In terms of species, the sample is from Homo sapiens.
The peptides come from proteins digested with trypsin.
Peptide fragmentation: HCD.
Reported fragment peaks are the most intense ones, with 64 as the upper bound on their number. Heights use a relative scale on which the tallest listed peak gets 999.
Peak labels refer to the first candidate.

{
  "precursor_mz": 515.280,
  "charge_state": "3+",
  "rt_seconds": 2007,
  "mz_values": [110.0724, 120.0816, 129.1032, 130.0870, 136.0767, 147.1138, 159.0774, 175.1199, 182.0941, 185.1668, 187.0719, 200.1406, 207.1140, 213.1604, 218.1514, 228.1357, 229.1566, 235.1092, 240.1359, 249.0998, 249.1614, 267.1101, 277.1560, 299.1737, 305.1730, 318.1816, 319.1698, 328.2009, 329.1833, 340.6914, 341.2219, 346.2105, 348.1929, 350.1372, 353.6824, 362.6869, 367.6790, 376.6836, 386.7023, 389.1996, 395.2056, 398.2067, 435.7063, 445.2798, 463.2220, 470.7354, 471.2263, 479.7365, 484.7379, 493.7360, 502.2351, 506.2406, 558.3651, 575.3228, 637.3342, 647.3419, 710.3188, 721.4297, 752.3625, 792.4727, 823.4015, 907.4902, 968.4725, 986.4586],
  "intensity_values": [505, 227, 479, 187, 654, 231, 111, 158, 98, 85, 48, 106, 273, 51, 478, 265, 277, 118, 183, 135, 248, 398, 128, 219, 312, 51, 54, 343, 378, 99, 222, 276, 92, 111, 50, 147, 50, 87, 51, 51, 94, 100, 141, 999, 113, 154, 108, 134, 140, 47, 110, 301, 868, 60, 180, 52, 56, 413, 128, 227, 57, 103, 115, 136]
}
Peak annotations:
147.1138,y1
218.1514,y2
346.2105,y3
445.2798,y4
558.3651,y5
721.4297,y6
792.4727,y7
907.4902,y8
267.1101,b2
395.2056,b3
637.3342,b5
319.1698,b5++
752.3625,b6
376.6836,b6++
823.4015,b7
986.4586,b8
493.7360,b8++
129.1032,y1-H2O
130.0870,y1-NH3
200.1406,y2-H2O
328.2009,y3-H2O
329.1833,y3-NH3
249.0998,b2-H2O
506.2406,b4-H2O
367.6790,b6-H2O++
159.0774,int DA-CO
185.1668,int IV-CO
187.0719,int DA
207.1140,int AY-CO
213.1604,int IV
228.1357,int VQ
235.1092,int AY
249.1614,int YI-CO
277.1560,int YI
299.1737,int VQA
341.2219,int IVQ
348.1929,int AYI
350.1372,int DAY
463.2220,int IDAY
110.0724,Imm-H
136.0767,Imm-Y
Suggested sequence: HEKEIDAYIVQAK
Confidence: secure
Mods: none; Elemental formula: C69H110N18O22; Monoisotopic mass: 1542.8042 Da; Bonds covered: 10 of 12; Observed mass: 1542.818 Da; Order not shown by the fragments: H1-E2, E4-I5